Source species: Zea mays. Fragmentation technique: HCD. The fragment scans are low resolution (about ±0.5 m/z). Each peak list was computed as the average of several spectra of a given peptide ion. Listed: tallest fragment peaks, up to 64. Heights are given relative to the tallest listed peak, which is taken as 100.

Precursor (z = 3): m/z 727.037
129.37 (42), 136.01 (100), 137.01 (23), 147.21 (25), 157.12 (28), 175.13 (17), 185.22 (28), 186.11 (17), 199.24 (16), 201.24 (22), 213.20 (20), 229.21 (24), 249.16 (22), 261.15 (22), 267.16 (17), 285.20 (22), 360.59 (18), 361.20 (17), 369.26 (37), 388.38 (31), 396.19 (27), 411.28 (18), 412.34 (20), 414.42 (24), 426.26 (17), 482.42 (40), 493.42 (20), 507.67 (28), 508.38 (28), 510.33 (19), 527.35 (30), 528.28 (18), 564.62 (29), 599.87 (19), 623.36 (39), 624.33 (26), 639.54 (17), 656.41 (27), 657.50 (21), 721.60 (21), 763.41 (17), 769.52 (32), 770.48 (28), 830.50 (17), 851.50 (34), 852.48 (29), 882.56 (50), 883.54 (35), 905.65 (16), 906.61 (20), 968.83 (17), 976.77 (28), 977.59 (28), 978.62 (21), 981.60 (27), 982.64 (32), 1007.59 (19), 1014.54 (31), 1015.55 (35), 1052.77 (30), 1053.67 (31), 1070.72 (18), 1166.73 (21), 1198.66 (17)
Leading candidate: VQHGSNPMYLAVLIEHENK (confidence 99%)
Mods: none
Calculated mass: 2178.0892 Da
Backbone bonds with an ion: 12 of 18
Residues the ladder does not order: V1-Q2, H3-N6, P7-M8, H16-E17
Peak annotations:
129.37 42 ?
136.01 100 Y immonium
137.01 23 ?
147.21 25 y1
157.12 28 ?
175.13 17 ?
185.22 28 ?
186.11 17 ?
199.24 16 ?
201.24 22 ?
213.20 20 ?
229.21 24 ?
249.16 22 ?
261.15 22 y2
267.16 17 ?
285.20 22 ?
360.59 18 ?
361.20 17 ?
369.26 37 ?
388.38 31 ?
396.19 27 ?
411.28 18 ?
412.34 20 ?
414.42 24 ?
426.26 17 b8(2+)
482.42 40 ?
493.42 20 ?
507.67 28 b9(2+)
508.38 28 ?
510.33 19 y4-NH3
527.35 30 y4
528.28 18 ?
564.62 29 b10(2+)
599.87 19 b11(2+)
623.36 39 b6
624.33 26 ?
639.54 17 ?
656.41 27 y5
657.50 21 ?
721.60 21 ?
763.41 17 ?
769.52 32 y6
770.48 28 ?
830.50 17 ?
851.50 34 b8
852.48 29 ?
882.56 50 y7
883.54 35 y7 M+1
905.65 16 ?
906.61 20 ?
968.83 17 ?
976.77 28 y17(2+)
977.59 28 ?
978.62 21 ?
981.60 27 y8
982.64 32 ?
1007.59 19 ?
1014.54 31 b9
1015.55 35 ?
1052.77 30 y9
1053.67 31 ?
1070.72 18 ?
1166.73 21 ?
1198.66 17 b11